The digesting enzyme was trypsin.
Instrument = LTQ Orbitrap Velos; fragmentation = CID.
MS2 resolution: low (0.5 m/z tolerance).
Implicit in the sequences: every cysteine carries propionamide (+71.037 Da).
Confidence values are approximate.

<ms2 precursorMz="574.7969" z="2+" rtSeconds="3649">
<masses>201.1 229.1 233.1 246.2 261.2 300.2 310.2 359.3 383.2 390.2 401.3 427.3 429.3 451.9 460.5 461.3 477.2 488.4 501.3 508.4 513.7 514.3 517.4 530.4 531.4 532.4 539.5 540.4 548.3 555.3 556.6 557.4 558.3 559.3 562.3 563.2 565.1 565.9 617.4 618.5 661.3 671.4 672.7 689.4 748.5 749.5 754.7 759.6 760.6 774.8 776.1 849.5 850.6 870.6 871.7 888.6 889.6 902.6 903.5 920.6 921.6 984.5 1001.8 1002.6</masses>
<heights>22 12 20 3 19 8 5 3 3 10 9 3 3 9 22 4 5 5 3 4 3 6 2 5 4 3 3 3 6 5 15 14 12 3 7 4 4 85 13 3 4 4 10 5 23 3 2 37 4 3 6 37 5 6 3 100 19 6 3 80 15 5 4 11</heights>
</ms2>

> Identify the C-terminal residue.
Residue: lysine (K).

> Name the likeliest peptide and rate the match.
DIATMEDLIK, probability 0.99

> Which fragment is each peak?
488.4 is y4, 617.4 is y5, 748.5 is y6, 849.5 is y7, 920.6 is y8, 517.4 is y9^2, 229.1 is b2, 300.2 is b3, 401.3 is b4, 661.3 is b6, 1002.6 is b9, 902.6 is y8-18, 451.9 is y8-18^2, 383.2 is b4-18, 514.3 is b5-18, 984.5 is b9-18, 201.1 is a2, 565.9 is prec-18^2, 618.5 is y5 M+1, 749.5 is y6 M+1, 850.6 is y7 M+1, 921.6 is y8 M+1